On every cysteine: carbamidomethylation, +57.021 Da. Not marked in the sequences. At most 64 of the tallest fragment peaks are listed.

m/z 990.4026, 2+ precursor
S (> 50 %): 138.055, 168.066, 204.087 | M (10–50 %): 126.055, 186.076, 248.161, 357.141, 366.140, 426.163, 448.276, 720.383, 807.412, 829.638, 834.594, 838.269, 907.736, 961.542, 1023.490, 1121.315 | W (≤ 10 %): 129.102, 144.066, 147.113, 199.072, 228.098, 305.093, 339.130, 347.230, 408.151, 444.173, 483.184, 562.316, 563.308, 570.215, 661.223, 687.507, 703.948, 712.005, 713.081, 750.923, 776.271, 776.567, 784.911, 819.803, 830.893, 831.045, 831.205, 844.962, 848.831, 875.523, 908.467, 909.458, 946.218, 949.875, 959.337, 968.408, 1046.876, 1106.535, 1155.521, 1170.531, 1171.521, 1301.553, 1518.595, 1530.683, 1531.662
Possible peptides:
#1 ESGTSGCMM[+15.9949]DTSGTNTVTK [probable, 95%]
Modifications: oxidation on M9; Calculated monoisotopic mass: 1978.7918 Da; Explained intensity: 25%; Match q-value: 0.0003; Protein: Variant surface glycoprotein MITAT 1.2 (P26332); Location: 143-161; Precursor neutral mass: 1978.791 Da
Assigned peaks:
* 248.161 = y(2)
* 1023.490 = y(10)
* 807.412 = y(8)
* 357.141 = b(4)-H2O
* 448.276 = y(4)
* 720.383 = y(7)
* 347.230 = y(3)
* 147.113 = y(1)
* 1301.553 = y(12)
* 908.467 = y(9)
* 129.102 = y(1)-H2O
* 1170.531 = y(11)
* 444.173 = b(5)-H2O
* 562.316 = y(5)
* 305.093 = internal-SGC
* 199.072 = b(2)-H2O
* 1106.535 = y(11)-CH4SO
* 661.223 = b(7)-H2O
* 1518.595 = y(14)

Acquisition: The origin of the sample is Trypanosoma brucei. Recorded for this sample: material: cells; time: bloodstream form. The enzyme used for digestion was trypsin. Tandem mass spectra were obtained on Q Exactive. Note that fragments of known charge are reported as if singly charged.